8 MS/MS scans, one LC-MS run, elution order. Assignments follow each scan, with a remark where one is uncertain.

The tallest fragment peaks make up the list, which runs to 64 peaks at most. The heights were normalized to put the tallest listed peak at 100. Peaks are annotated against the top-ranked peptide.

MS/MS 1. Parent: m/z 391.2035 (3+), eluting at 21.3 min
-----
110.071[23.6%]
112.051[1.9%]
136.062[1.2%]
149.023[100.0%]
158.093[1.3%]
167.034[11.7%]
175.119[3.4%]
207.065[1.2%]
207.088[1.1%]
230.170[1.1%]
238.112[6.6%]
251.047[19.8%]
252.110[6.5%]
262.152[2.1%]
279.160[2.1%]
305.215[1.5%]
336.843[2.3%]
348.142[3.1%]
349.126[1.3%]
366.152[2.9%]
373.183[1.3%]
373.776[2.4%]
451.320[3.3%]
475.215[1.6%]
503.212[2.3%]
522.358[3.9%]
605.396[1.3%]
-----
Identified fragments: 451.320: y1 +K(tmtpro), 522.358: y2 +A, 252.110: b2 +HN, 366.152: b3 +N, 503.212: b4 +H, 605.396: y3-CH4SO, 348.142: b3-H2O, 349.126: b3-NH3, 475.215: a4, 110.071: imm(H), 305.215: whole tag
First choice: HNNHM(ox)AK(tmtpro)
Conf.: highly likely

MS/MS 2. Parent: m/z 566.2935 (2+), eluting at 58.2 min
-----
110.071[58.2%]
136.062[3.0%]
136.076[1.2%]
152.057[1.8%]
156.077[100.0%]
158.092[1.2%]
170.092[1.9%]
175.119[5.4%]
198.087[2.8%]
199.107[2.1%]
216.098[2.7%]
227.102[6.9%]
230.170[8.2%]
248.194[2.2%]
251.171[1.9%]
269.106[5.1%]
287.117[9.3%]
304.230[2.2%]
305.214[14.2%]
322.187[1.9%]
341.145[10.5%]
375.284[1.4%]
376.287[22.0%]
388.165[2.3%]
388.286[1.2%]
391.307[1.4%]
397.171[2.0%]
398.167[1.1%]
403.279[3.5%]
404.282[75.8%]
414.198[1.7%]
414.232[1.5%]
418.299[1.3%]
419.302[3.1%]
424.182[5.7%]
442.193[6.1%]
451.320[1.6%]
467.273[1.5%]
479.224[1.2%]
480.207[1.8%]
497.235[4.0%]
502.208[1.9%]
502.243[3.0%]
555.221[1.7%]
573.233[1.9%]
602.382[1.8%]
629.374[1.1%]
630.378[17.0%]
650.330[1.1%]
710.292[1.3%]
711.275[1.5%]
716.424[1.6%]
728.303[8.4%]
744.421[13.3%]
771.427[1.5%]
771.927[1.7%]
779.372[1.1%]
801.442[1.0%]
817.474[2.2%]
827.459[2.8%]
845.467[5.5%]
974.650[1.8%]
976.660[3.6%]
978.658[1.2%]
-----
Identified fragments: 156.077: y1 +H, 287.117: y2 +M, 388.165: y3 +T, 502.208: y4 +N, 728.303: y6 +PE, 404.282: b1 +(tmtpro)-V, 630.378: b3 +PE, 744.421: b4 +N, 845.467: b5 +T, 269.106: y2-H2O, 710.292: y6-H2O, 711.275: y6-NH3, 827.459: b5-H2O, 376.287: a1, 602.382: a3, 716.424: a4, 817.474: a5, 198.087: int. NT-H2O, 199.107: int. PE-CO, 216.098: int. NT, 227.102: int. PE, 341.145: int. PEN, 442.193: int. PENT, 573.233: int. PENTM, 110.071: imm(H), 305.214: whole tag
First choice: (tmtpro)-VPENTMH
Conf.: highly likely

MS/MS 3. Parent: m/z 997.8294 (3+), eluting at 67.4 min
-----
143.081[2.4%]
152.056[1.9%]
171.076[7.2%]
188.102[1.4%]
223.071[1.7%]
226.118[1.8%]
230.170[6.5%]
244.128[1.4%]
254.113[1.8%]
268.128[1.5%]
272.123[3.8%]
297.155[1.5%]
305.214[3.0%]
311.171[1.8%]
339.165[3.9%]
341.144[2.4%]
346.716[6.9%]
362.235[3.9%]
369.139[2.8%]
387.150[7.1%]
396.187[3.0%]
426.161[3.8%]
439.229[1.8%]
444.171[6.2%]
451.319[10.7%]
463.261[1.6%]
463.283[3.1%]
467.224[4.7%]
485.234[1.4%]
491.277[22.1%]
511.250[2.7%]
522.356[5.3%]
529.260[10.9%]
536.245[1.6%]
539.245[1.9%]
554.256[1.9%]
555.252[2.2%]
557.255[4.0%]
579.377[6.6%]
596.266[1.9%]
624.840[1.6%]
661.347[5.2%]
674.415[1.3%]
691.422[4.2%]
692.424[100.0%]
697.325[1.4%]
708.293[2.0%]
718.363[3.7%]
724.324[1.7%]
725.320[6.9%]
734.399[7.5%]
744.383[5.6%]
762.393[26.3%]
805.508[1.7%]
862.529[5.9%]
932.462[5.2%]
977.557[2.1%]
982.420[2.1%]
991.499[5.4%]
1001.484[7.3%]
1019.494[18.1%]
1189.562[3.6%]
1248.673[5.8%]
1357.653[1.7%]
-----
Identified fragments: 451.319: y1 +K(tmtpro), 522.356: y2 +A, 579.377: y3 +G, 692.424: y4 +P(ox), 346.716: y4++, 805.508: y5 +I, 862.529: y6 +G, 977.557: y7 +D, 1248.673: y10 +P(ox)GT, 624.840: y10++, 362.235: b1 +(tmtpro)-G, 491.277: b2 +E, 661.347: b4 +P(ox)G, 762.393: b5 +T, 932.462: b7 +P(ox)G, 1019.494: b8 +S, 1189.562: b10 +P(ox)G, 1357.653: b12 +PA, 674.415: y4-H2O, 744.383: b5-H2O, 1001.484: b8-H2O, 463.283: a2, 734.399: a5, 991.499: a8, 143.081: int. P(ox)G-CO, 171.076: int. P(ox)G, 226.118: int. GPA, 254.113: int. P(ox)GT-H2O, 268.128: int. P(ox)GP, 272.123: int. P(ox)GT, 297.155: int. PAGA, 339.165: int. P(ox)GPA, 387.150: int. P(ox)GTD, 396.187: int. P(ox)GPAG, 444.171: int. P(ox)GTDG, 467.224: int. P(ox)GPAGA, 557.255: int. P(ox)GTDGI, 305.214: whole tag
First choice: (tmtpro)-GEP(ox)GTP(ox)GSP(ox)GPAGASGNP(ox)GTDGIP(ox)GAK(tmtpro)
Conf.: more likely than not

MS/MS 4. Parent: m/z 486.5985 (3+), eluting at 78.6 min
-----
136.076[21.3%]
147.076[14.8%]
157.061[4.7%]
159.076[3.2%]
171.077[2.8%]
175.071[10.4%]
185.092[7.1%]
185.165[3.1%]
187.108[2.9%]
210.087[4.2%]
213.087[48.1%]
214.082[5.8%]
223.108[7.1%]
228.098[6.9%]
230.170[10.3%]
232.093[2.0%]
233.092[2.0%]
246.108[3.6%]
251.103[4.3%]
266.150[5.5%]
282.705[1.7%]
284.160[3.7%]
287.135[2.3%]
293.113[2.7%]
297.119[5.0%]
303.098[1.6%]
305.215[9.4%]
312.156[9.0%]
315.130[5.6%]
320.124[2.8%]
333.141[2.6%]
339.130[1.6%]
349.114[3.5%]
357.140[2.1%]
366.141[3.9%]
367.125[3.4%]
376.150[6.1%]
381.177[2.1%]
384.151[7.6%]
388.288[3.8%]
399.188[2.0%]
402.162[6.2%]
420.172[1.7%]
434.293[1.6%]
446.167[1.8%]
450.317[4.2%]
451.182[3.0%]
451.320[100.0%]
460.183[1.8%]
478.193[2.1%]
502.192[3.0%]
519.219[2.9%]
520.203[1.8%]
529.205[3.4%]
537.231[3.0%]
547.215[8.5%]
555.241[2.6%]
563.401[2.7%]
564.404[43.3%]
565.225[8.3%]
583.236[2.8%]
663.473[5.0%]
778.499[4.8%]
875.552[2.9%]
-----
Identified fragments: 451.320: y1 +K(tmtpro), 564.404: y2 +L, 282.705: y2++, 663.473: y3 +V, 778.499: y4 +D, 875.552: y5 +P, 175.071: b2 +SS, 232.093: b3 +G, 333.141: b4 +T, 420.172: b5 +S, 583.236: b6 +Y, 434.293: y1-NH3, 157.061: b2-H2O, 214.082: b3-H2O, 315.130: b4-H2O, 402.162: b5-H2O, 565.225: b6-H2O, 147.076: a2, 555.241: a6, 159.076: int. GT, 185.092: int. PD-CO, 213.087: int. PD, 223.108: int. SY-CO, 228.098: int. SGT-H2O, 233.092: int. SY-H2O, 246.108: int. SGT, 251.103: int. SY, 312.156: int. PDV, 376.150: int. YPD, 136.076: imm(Y), 305.215: whole tag
First choice: SSGTSYPDVLK(tmtpro)
Conf.: almost certain

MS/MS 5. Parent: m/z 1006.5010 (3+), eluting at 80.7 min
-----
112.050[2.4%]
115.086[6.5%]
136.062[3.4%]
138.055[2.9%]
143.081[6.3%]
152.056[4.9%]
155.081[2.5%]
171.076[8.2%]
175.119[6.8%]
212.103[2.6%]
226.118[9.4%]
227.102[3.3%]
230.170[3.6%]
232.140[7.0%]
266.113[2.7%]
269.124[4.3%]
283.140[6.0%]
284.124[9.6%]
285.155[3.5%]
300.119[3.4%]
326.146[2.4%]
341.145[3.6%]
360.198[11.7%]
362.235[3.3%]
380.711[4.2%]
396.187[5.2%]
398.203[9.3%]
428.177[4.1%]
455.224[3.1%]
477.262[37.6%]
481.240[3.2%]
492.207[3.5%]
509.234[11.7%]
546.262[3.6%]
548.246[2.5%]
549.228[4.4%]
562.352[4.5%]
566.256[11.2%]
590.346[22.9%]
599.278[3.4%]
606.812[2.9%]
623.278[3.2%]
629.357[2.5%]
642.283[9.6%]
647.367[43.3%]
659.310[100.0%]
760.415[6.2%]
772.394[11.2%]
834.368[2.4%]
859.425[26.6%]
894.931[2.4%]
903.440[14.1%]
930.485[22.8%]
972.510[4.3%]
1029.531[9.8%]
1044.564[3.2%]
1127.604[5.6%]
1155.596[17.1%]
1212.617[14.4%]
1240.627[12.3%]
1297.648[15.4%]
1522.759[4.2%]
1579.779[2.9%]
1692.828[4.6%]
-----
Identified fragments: 175.119: y1 +R, 232.140: y2 +G, 360.198: y3 +Q, 546.262: y5 +GE, 659.310: y6 +P(ox), 772.394: y7 +I, 859.425: y8 +S, 972.510: y9 +L, 1029.531: y10 +G, 1240.627: y12 +PN, 1297.648: y13 +G, 1522.759: y15 +PQ, 1579.779: y16 +G, 1692.828: y17 +P(ox), 903.440: y18++ +P(ox), 362.235: b1 +(tmtpro)-G, 477.262: b2 +D, 590.346: b3 +I, 647.367: b4 +G, 760.415: b5 +P(ox), 930.485: b7 +P(ox)G, 1155.596: b9 +PQ, 1212.617: b10 +G, 642.283: y6-NH3, 894.931: y18-NH3++, 629.357: b4-H2O, 562.352: a3, 1127.604: a9, 143.081: int. GP(ox)-CO, 155.081: int. GP, 171.076: int. GP(ox), 212.103: int. PN, 226.118: int. PQ, 227.102: int. P(ox)P(ox), 269.124: int. GPN, 283.140: int. GPQ, 284.124: int. GP(ox)P(ox), 285.155: int. NGL, 300.119: int. P(ox)GE, 326.146: int. GPNG, 341.145: int. GP(ox)P(ox)G, 396.187: int. P(ox)GPQ, 428.177: int. P(ox)GEQ, 509.234: int. P(ox)P(ox)GPQ, 566.256: int. P(ox)P(ox)GPQG
First choice: (tmtpro)-GDIGP(ox)P(ox)GPQGP(ox)P(ox)GPQGPNGLSIP(ox)GEQGR
Conf.: more likely than not

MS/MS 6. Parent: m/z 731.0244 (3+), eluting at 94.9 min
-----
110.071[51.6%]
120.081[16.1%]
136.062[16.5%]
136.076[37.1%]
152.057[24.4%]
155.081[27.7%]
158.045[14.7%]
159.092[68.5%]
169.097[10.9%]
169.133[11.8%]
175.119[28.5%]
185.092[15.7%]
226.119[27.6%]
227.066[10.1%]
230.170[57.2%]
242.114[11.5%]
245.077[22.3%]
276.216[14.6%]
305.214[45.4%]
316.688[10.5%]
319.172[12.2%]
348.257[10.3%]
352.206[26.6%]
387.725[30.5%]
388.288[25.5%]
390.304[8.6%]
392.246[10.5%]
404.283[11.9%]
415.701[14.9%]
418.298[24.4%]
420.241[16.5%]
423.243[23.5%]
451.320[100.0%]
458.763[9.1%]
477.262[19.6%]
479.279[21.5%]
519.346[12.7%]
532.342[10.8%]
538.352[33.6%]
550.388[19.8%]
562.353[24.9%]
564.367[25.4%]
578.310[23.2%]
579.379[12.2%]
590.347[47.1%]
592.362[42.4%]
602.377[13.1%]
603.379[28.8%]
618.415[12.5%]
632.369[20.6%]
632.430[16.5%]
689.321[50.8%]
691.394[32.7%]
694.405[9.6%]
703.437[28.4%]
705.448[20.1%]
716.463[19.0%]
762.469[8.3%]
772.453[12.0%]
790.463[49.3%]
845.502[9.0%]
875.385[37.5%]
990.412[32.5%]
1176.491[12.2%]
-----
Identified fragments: 175.119: y1 +R, 319.172: y3 +GS, 689.321: y7, 875.385: y9 +GE, 990.412: y10 +N(deam), 1176.491: y11 +W, 420.241: b1 +(tmtpro)-D, 477.262: b2 +G, 590.347: b3 +L, 703.437: b4 +L, 790.463: b5 +S, 772.453: b5-H2O, 392.246: a1, 562.353: a3, 762.469: a5, 226.119: int. PGA, 242.114: int. SPG, 159.092: imm(W), 305.214: whole tag
First choice: (tmtpro)-DGLLSPGAWN(deam)GEPSGEGSR
Conf.: highly likely

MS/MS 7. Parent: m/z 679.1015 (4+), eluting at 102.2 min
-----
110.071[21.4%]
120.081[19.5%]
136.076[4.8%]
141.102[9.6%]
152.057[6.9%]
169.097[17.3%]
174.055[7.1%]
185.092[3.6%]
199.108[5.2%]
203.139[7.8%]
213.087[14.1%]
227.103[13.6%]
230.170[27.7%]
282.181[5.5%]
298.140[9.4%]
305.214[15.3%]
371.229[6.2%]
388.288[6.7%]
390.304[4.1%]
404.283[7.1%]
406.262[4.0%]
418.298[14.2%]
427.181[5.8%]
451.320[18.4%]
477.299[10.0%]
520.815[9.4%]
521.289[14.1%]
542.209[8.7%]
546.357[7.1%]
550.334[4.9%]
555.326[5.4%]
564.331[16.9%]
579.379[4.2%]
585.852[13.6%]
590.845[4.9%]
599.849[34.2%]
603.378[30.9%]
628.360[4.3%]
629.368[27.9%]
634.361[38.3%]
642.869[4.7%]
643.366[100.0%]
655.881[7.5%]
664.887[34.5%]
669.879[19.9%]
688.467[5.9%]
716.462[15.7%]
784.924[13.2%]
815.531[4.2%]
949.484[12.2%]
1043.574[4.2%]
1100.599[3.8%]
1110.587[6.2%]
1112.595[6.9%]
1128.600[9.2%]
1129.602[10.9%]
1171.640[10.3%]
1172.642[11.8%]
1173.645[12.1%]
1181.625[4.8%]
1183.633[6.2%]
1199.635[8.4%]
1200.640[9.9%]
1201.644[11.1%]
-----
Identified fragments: 203.139: y2 +LA, 371.229: y4 +PA, 406.262: b1 +(tmtpro)-T, 521.289: b2 +D, 477.299: b3++ +K(tmtpro), 520.815: b4++ +S, 564.331: b5++ +S, 599.849: b6++ +A, 643.366: b7++ +S, 784.924: b10++ +APD, 949.484: b13++ +VDD, 555.326: b5-H2O++, 590.845: b6-H2O++, 634.361: b7-H2O++, 669.879: b8-H2O++, 282.181: int. PAL, 298.140: int. PEA, 427.181: int. PDVD, 542.209: int. PDVDD, 120.081: imm(F), 305.214: whole tag
First choice: (tmtpro)-TDK(tmtpro)SSASAPDVDDPEAFPALA with an M+1 precursor
Conf.: almost certain

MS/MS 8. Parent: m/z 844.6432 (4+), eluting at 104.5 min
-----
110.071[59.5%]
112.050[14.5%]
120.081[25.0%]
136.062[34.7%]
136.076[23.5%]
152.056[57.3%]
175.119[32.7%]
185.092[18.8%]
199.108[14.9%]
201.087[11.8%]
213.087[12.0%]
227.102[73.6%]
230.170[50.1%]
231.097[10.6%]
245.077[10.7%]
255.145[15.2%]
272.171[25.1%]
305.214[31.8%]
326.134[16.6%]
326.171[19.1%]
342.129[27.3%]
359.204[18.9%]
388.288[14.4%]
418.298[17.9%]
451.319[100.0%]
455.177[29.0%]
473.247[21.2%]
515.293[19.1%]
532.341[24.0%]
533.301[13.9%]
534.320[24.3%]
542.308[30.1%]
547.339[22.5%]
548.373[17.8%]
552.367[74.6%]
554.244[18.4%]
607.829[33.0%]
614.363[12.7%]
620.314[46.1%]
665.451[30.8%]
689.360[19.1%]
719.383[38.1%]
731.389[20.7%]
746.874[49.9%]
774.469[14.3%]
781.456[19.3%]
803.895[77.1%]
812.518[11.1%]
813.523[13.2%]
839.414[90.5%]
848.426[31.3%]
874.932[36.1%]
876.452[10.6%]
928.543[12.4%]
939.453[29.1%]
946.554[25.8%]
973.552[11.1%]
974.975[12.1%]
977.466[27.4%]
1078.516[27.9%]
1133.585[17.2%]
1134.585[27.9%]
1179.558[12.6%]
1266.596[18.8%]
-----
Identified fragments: 175.119: y1 +R, 272.171: y2 +P, 359.204: y3 +S, 473.247: y4 +N, 620.314: y5 +F, 719.383: y6 +V, 848.426: y7 +E, 977.466: y8 +E, 1078.516: y9 +T, 1179.558: y10 +T, 1266.596: y11 +S, 532.341: b2 +(tmtpro)-NI, 774.469: b4 +IE, 946.554: b6 +AT, 542.308: b7++ +H, 607.829: b8++ +M, 689.360: b9++ +Y, 746.874: b10++ +D, 803.895: b11++ +N, 839.414: b12++ +A, 874.932: b13++ +A, 939.453: b14++ +E, 974.975: b15++ +A, 255.145: y2-NH3, 928.543: b6-H2O, 533.301: b7-H2O++, 185.092: int. SP, 201.087: int. EA, 213.087: int. TE-H2O, 231.097: int. TE, 110.071: imm(H), 120.081: imm(F), 136.076: imm(Y), 305.214: whole tag
First choice: (tmtpro)-NIIEATHMYDNAAEAC(cam)STTEEVFNSPR with an M+1 precursor
Conf.: almost certain

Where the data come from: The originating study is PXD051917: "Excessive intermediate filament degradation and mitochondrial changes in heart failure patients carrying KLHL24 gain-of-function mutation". Taxonomy: Homo sapiens. For digestion, trypsin was used. The peptide ions were fragmented by HCD; the mass spectrometer was Orbitrap Exploris 480.